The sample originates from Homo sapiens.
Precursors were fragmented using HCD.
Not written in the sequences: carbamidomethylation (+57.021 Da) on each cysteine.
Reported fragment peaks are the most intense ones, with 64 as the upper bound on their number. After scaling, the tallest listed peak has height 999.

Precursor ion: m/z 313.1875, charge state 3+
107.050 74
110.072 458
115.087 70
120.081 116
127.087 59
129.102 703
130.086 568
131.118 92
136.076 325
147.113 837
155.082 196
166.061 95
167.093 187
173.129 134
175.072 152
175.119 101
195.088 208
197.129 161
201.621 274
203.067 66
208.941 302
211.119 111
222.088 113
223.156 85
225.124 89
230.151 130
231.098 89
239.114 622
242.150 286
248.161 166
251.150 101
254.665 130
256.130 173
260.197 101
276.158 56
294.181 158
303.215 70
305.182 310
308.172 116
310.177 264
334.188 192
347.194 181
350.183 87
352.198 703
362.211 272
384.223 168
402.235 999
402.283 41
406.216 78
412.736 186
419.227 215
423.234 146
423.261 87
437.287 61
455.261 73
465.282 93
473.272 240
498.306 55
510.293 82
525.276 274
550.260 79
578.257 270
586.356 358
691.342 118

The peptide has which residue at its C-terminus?
K = lysine.

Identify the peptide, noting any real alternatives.
ITHLAPGTK
Confidence: 99%

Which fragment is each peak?
m/z 110.072: Imm-H
m/z 127.087: internal PG-28
m/z 129.102: y1-18
m/z 130.086: y1-17
m/z 147.113: y1
m/z 155.082: internal PG
m/z 197.129: b2-18
m/z 201.621: y4^2
m/z 211.119: internal TH-28
m/z 223.156: internal HL-28
m/z 230.151: y2-18
m/z 239.114: internal TH
m/z 248.161: y2
m/z 251.150: internal HL
m/z 256.130: internal PGT
m/z 305.182: y3
m/z 334.188: b3-18
m/z 352.198: b3
m/z 362.211: y7^2
m/z 384.223: y4-18
m/z 402.235: y4
m/z 412.736: y8^2
m/z 423.234: internal THLA
m/z 437.287: a4
m/z 455.261: y5-18
m/z 465.282: b4
m/z 473.272: y5
m/z 586.356: y6